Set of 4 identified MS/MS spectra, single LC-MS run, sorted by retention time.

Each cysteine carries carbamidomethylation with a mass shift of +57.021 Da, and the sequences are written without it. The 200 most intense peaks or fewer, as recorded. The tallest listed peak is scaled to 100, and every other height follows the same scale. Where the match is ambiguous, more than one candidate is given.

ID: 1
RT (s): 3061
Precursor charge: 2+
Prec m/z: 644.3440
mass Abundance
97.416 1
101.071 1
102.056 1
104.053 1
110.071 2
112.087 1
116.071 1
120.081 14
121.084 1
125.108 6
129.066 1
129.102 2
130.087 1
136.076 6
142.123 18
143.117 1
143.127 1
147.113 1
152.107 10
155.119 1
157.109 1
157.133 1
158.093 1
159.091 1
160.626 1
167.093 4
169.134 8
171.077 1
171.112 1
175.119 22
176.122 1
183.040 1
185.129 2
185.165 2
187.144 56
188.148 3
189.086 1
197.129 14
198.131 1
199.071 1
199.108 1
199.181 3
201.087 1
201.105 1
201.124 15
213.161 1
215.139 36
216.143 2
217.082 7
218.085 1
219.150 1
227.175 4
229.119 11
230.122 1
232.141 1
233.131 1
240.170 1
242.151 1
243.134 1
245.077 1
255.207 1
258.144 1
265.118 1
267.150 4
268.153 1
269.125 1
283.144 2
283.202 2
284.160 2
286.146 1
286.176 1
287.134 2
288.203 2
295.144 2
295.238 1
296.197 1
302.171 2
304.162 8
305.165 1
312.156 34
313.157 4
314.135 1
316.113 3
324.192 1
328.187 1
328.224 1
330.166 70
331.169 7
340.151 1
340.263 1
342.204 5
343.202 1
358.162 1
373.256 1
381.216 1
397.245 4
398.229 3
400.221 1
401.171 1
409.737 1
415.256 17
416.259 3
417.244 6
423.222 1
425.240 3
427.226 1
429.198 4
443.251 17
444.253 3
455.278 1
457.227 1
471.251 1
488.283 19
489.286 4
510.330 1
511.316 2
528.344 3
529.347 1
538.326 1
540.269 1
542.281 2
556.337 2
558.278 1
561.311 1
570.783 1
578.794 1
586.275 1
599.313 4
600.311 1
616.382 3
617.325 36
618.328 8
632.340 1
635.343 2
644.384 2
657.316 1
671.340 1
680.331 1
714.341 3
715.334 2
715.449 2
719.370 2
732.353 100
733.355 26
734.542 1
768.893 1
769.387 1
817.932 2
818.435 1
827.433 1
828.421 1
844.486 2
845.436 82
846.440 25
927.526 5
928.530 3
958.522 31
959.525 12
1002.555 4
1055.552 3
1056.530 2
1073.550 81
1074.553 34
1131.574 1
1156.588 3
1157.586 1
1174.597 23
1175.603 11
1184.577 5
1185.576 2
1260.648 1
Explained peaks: y6 = 732.353 | y7 = 845.436 | y9 = 1073.550 | b3 = 330.166 | a2 = 187.144 | b2 = 215.139 | y5 = 617.325 | b3-H2O = 312.156 | y9 M+1 = 1074.553 | y8 = 958.522 | y6 M+1 = 733.355 | y7 M+1 = 846.440 | y10 = 1174.597 | y1 = 175.119 | y4 = 488.283 | b4 = 443.251 | a4 = 415.256 | DL-CO internal = 201.124 | b2-H2O = 197.129 | y8 M+1 = 959.525 | DL internal = 229.119 | y10 M+1 = 1175.603 | y5 M+1 = 618.328 | y2 = 304.162 | TD internal = 217.082 | b3 M+1 = 331.169 | y3 = 417.244 | DLL internal = 342.204 | LL internal = 227.175 | b3-H2O M+1 = 313.157 | LDEA internal = 429.198 | y5-H2O = 599.313 | y4 M+1 = 489.286 | LL-CO internal = 199.181 | b4-H2O = 425.240 | y10-H2O = 1156.588 | b4 M+1 = 444.253 | a5 = 528.344 | DEA internal = 316.113 | a2 M+1 = 188.148 | y6-H2O = 714.341 | a4 M+1 = 416.259 | b2 M+1 = 216.143 | y2-NH3 = 287.134 | y9-NH3 = 1056.530 | y6-NH3 = 715.334 | b5 = 556.337 | a3 = 302.171 | precursor-H2O++ = 635.343 | AI internal = 185.129 | b5-H2O = 538.326 | DE internal = 245.077 | y10-H2O M+1 = 1157.586 | DLLD internal = 457.227 | a5 M+1 = 529.347 | y3-NH3 = 400.221 | LDE internal = 358.162 | EA internal = 201.087 | y7++ = 423.222 | AI-CO internal = 157.133 | TD-CO internal = 189.086 | y5-H2O M+1 = 600.311 | IE internal = 243.134 | TD-H2O internal = 199.071 | y1 M+1 = 176.122 | LDE-H2O internal = 340.151 | LLDE internal = 471.251 | y1-NH3 = 158.093 | imm R-NH3 = 112.087 | y7-H2O = 827.433 | TD internal M+1 = 218.085 | y2 M+1 = 305.165 | DLL internal M+1 = 343.202 | DL internal M+1 = 230.122 | y10-H2O++ = 578.794 | imm E = 102.056 | b2-H2O M+1 = 198.131 | y1-H2O = 157.109
Shortlist:
  LTDLLDEAIER (99%)
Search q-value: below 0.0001
Species: Photorhabdus laumondii

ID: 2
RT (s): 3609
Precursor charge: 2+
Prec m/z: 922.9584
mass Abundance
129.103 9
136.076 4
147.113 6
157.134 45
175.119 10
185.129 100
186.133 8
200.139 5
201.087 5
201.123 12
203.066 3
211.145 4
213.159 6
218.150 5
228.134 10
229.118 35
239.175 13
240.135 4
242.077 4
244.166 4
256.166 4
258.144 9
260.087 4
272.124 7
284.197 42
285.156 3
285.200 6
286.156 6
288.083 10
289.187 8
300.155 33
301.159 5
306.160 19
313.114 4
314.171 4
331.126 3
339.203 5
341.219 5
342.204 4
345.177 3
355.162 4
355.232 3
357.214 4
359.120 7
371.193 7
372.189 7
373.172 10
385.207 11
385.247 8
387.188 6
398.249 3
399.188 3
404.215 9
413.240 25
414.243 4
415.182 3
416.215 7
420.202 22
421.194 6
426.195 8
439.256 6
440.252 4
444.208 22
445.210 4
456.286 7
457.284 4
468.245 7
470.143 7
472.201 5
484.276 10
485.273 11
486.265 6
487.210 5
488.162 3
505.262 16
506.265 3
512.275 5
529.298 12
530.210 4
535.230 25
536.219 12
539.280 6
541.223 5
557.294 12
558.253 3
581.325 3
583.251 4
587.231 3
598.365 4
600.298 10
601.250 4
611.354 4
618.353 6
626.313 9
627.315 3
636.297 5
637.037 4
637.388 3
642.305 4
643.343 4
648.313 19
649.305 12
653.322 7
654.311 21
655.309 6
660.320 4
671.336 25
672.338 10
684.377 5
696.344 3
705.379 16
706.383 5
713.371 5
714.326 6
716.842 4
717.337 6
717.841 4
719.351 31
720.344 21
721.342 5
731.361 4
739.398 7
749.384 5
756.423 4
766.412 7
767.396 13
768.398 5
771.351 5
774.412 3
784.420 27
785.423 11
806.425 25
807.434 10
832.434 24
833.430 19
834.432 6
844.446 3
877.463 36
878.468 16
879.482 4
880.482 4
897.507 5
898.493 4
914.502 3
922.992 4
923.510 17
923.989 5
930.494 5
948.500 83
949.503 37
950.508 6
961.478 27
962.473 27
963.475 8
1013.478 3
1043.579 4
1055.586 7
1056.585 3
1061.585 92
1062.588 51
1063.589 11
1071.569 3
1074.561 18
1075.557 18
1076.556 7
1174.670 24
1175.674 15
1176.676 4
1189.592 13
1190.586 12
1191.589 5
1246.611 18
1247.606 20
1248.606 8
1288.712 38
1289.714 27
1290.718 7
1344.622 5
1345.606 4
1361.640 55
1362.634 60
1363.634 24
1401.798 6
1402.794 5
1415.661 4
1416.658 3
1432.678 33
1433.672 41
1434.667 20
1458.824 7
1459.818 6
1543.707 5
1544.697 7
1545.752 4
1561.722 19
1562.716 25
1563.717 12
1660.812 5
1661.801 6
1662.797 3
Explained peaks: b2 = 185.129 | a2 = 157.134 | b3 = 284.197 | y6 = 719.351 | y8 = 961.478 | y8 M+1 = 962.473 | y4 = 535.230 | b4 = 413.240 | y7 = 832.434 | y3 = 420.202 | y6 M+1 = 720.344 | y11 M+1 = 1247.606 | y7 M+1 = 833.430 | y2 = 306.160 | y5 = 648.313 | y9 M+1 = 1075.557 | y11 = 1246.611 | y9 = 1074.561 | y10 = 1189.592 | y10 M+1 = 1190.586 | y1 = 175.119 | b5 = 484.276 | y11 M+2 = 1248.606 | y8 M+2 = 963.475 | b2 M+1 = 186.133 | a4 = 385.247 | y9 M+2 = 1076.556 | y14-NH3 M+1 = 1544.697 | a5 = 456.286 | y7 M+2 = 834.432 | b3 M+1 = 285.200 | y14-NH3 = 1543.707 | y6 M+2 = 721.342 | y10 M+2 = 1191.589 | b4 M+1 = 414.243 | ELA internal = 314.171 | LVE internal = 342.204 | a5 M+1 = 457.284 | GDIE internal = 415.182
Shortlist:
  ALVEANGDIELAIDNMR as its M+1 isotope (90%)
Likely interfering peptide: LADSGLNIIAATSLTDAAK [z=2] - y1 = 147.113 | y2 = 218.150 | y3 = 289.187 | b3 = 300.155 | b4 = 387.188 | y4 = 404.215 | b5 = 444.208 | y5 = 505.262 | b6 = 557.294 | y6 = 618.353 | b7 = 671.336 | y7 = 705.379 | b8 = 784.420 | y8 = 806.425 | y9 = 877.463 | b9 = 897.507 | y10 = 948.500 | y11 = 1061.585 | y12 = 1174.670 | y13 = 1288.712 | y14 = 1401.798 | y15 = 1458.824

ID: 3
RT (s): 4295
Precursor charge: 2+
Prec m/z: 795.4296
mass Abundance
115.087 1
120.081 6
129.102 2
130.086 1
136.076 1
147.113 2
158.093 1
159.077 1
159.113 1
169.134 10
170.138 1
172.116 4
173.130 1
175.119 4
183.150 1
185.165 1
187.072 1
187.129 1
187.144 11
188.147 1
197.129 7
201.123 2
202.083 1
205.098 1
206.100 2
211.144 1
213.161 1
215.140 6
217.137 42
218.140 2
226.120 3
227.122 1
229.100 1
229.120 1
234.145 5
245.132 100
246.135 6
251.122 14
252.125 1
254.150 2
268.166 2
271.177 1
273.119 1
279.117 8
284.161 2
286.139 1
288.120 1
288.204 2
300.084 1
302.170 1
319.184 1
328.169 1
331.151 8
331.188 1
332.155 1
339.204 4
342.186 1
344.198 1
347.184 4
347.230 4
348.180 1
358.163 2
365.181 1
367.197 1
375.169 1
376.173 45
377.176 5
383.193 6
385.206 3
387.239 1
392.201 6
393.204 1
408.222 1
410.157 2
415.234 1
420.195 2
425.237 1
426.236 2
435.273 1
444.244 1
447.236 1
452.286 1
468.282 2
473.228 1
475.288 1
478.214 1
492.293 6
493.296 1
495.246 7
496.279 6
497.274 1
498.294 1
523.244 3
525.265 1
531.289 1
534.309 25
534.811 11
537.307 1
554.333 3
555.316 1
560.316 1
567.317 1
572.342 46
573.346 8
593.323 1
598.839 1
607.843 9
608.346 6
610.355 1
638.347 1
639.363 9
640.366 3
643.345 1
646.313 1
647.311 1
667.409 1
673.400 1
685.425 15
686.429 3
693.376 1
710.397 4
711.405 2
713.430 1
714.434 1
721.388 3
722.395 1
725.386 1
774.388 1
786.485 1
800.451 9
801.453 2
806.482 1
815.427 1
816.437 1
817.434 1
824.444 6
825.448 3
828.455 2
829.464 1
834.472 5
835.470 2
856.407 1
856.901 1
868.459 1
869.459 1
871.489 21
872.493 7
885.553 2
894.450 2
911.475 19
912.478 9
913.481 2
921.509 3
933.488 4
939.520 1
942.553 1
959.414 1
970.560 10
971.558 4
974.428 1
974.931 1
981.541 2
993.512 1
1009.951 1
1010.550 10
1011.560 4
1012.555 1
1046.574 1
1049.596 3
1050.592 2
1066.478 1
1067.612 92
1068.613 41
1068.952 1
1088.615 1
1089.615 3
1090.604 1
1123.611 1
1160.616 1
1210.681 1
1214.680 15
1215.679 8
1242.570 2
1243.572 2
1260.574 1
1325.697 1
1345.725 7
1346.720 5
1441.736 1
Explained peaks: b2 = 245.132 | y10 = 1067.612 | y5 = 572.342 | b3 = 376.173 | a2 = 217.137 | y10 M+1 = 1068.613 | y10++ = 534.309 | y8 = 871.489 | y6 = 685.425 | y11 = 1214.680 | MF-CO internal = 251.122 | y10++ M+1 = 534.811 | y9 = 970.560 | PV-CO internal = 169.134 | y11++ = 607.843 | y7 = 800.451 | y11 M+1 = 1215.679 | MF internal = 279.117 | y5 M+1 = 573.346 | y8 M+1 = 872.493 | y12 = 1345.725 | a4 = 495.246 | PV internal = 197.129 | imm F = 120.081 | LMF internal = 392.201 | PVAD internal = 383.193 | y11++ M+1 = 608.346 | PVADL internal = 496.279 | b2 M+1 = 246.135 | b3 M+1 = 377.176 | y2 = 234.145 | y12 M+1 = 1346.720 | y9 M+1 = 971.558 | LPQ internal = 339.204 | y3 = 347.230 | y6 M+1 = 686.429 | PQ internal = 226.120 | y13-NH3++ = 721.388 | b4 = 523.244 | y10-H2O = 1049.596 | y5-H2O = 554.333 | y7 M+1 = 801.453 | PVA internal = 268.166 | y1 = 147.113 | a2 M+1 = 218.140 | b3-H2O = 358.163 | y1-H2O = 129.102 | PQLS internal = 426.236 | LS internal = 201.123 | y10-H2O M+1 = 1050.592 | LS-CO internal = 173.130 | y5-NH3 = 555.316 | a3 = 348.180 | y1-NH3 = 130.086 | LPQL internal = 452.286 | LMF internal M+1 = 393.204 | DL internal = 229.120 | FPVA internal = 415.234 | PVADLP internal = 593.323 | PVADL internal M+1 = 497.274 | y11-H2O++ = 598.839 | LP-CO internal = 183.150 | PQ internal M+1 = 227.122 | FPV internal = 344.198 | AD-CO internal = 159.077 | MF-CO internal M+1 = 252.125 | y6-H2O = 667.409 | y4 = 475.288 | VAD internal = 286.139 | PV-CO internal M+1 = 170.138 | LP internal = 211.144 | AD internal = 187.072
Shortlist:
  MLMFPVADLPQLSK (99%)
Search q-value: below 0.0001
Species: Photorhabdus laumondii

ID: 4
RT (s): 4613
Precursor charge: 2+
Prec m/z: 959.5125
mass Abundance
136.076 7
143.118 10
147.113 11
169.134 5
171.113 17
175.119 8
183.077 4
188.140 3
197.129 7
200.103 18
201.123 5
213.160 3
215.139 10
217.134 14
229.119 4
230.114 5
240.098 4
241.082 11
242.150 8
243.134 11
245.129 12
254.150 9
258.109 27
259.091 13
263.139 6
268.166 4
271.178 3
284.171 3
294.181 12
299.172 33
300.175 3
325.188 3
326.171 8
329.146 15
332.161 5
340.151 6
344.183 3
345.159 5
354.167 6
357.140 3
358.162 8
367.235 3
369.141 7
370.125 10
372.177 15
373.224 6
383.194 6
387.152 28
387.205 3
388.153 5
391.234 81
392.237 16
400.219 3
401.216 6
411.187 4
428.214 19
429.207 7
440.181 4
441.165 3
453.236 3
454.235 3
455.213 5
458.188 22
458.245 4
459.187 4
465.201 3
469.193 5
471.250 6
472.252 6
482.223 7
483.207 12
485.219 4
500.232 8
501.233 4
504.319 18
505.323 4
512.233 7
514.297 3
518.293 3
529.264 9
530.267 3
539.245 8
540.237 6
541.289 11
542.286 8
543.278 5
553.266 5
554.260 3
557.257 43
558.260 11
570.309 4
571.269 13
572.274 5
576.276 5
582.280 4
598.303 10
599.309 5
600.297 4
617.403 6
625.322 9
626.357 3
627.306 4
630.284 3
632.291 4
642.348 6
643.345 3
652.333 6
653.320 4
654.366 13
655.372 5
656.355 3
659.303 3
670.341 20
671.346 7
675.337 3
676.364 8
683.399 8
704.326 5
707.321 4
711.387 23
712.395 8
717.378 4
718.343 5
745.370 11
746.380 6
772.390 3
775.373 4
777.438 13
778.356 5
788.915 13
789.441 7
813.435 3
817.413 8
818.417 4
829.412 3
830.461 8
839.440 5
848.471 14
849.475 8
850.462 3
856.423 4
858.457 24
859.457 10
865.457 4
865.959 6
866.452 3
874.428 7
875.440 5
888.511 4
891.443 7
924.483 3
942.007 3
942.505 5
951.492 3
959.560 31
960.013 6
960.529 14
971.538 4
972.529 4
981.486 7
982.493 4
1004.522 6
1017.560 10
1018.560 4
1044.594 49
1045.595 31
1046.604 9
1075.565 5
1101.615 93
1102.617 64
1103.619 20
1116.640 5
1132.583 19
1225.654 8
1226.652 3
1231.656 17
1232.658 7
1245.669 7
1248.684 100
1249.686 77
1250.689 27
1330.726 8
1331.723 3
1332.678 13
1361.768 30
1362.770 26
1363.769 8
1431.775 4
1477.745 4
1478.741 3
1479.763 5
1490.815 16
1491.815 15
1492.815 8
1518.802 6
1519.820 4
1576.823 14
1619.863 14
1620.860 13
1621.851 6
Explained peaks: y11 = 1248.684 | y10 = 1101.615 | y3 = 391.234 | y11 M+1 = 1249.686 | y10 M+1 = 1102.617 | y9 = 1044.594 | b5 = 557.257 | b3 = 299.172 | y9 M+1 = 1045.595 | y12 = 1361.768 | QEE internal = 387.152 | y11 M+2 = 1250.689 | QE internal = 258.109 | y12 M+1 = 1362.770 | AQEE internal = 458.188 | b6 = 670.341 | y10 M+2 = 1103.619 | b4 = 428.214 | y4 = 504.319 | AQ internal = 200.103 | y11-NH3 = 1231.656 | b2 = 171.113 | y3 M+1 = 392.237 | y13 = 1490.815 | y13 M+1 = 1491.815 | AQE internal = 329.146 | EEI internal = 372.177 | PF-CO internal = 217.134 | y7 = 848.471 | y14 = 1619.863 | y14 M+1 = 1620.860 | EE internal = 259.091 | PVACLL internal = 654.366 | y6 = 777.438 | PF internal = 245.129 | y2 = 294.181 | b5 M+1 = 558.260 | y1 = 147.113 | EI internal = 243.134 | EE-H2O internal = 241.082 | PVACL internal = 541.289 | a2 = 143.118 | EI-CO internal = 215.139 | y9 M+2 = 1046.604 | GPV internal = 254.150 | a5 = 529.264 | y12 M+2 = 1363.769 | b7 = 817.413 | PVACL internal M+1 = 542.286 | QEEI internal = 500.232 | y13 M+2 = 1492.815 | b5-H2O = 539.245 | y7 M+1 = 849.475 | b8 = 874.428 | y11-NH3 M+1 = 1232.658 | QEE-H2O internal = 369.141 | PV internal = 197.129 | b6 M+1 = 671.346 | a6 = 642.348 | EEI-H2O internal = 354.167 | FGPV internal = 401.216 | y5 = 617.403 | y14 M+2 = 1621.851 | y3-H2O = 373.224 | b6-H2O = 652.333 | y15-H2O++ M+1 = 865.959 | PVACLL internal M+1 = 655.372 | ACL internal = 345.159 | QE-CO internal = 230.114 | b8 M+1 = 875.440 | QEE internal M+1 = 388.153 | PV-CO internal = 169.134 | ACLL internal = 458.245 | QE-H2O internal = 240.098 | b6-NH3 = 653.320 | QEEI internal M+1 = 501.233 | PVA internal = 268.166 | y4 M+1 = 505.323 | y15-H2O++ = 865.457 | b4-NH3 = 411.187 | AQEE internal M+1 = 459.187 | b8-H2O = 856.423 | b7 M+1 = 818.417 | GPVA internal = 325.188 | b3 M+1 = 300.175 | a4 = 400.219 | a3 = 271.178 | a5 M+1 = 530.267 | a6 M+1 = 643.345 | y15-H2O++ M+2 = 866.452 | CLL internal = 387.205
Shortlist:
  VAQEEIFGPVACLLPFK (99%)
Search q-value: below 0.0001
Species: Photorhabdus laumondii

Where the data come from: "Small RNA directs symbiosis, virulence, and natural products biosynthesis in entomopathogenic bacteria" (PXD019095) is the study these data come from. The sample was taken from Photorhabdus laumondii. The proteins underwent trypsin digestion. Acquisition was done on Q Exactive.